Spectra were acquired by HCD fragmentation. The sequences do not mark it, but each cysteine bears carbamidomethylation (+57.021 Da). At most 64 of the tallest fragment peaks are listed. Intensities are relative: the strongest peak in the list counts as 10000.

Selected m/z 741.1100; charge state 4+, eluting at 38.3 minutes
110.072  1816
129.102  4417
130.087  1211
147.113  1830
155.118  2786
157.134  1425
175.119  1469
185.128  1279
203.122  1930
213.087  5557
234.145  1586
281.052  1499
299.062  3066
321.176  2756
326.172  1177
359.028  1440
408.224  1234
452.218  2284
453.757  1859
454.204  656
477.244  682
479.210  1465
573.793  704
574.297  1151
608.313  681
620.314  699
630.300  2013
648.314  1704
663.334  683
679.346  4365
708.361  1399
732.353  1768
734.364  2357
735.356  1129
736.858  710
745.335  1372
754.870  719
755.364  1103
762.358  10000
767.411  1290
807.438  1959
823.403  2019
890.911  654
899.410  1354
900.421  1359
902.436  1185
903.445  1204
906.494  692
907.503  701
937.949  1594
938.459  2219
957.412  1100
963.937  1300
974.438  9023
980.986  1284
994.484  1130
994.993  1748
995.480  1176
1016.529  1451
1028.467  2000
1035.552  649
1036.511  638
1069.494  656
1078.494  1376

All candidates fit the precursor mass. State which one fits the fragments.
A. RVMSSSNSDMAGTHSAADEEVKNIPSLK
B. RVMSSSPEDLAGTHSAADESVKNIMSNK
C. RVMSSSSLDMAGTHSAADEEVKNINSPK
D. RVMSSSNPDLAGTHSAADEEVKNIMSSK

Which one? D, RVMSSSNPDLAGTHSAADEEVKNIMSSK.

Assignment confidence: almost certain
Interpreted peaks: b(7) 762.358; b(9) 974.438; int. PD 213.087; y(1)-H2O 129.102; y(6) 679.346; y(3) 321.176; a(7) 734.364; y(4) 452.218; y(18)(2+) isotope 938.459; y(15)(2+) 823.403; b(6)-H2O 630.300; b(20)(2+) 1028.467; y(7) 807.438; y(8)(2+) 453.757; y(1) 147.113; H immonium 110.072; y(19)(2+) isotope 994.993; b(6) 648.314; y(18)(2+) 937.949; y(2) 234.145; b(9)-NH3(2+) 479.210; int. LA-CO 157.134; b(7)-NH3 745.335; b(18)(2+) 899.410; b(19)(2+) 963.937; int. LA 185.128; y(1)-NH3 130.087; y(17)(2+) 902.436; int. PDL 326.172; y(19)(2+) 994.484; y(14)(2+) isotope 755.364; b(9)-NH3 957.412; y(14)(2+) 754.870; precursor-NH3(4+) 736.858; y(10)-H2O(2+) 573.793; y(19)(3+) 663.334; b(18)-NH3(2+) 890.911; y(9) 1035.552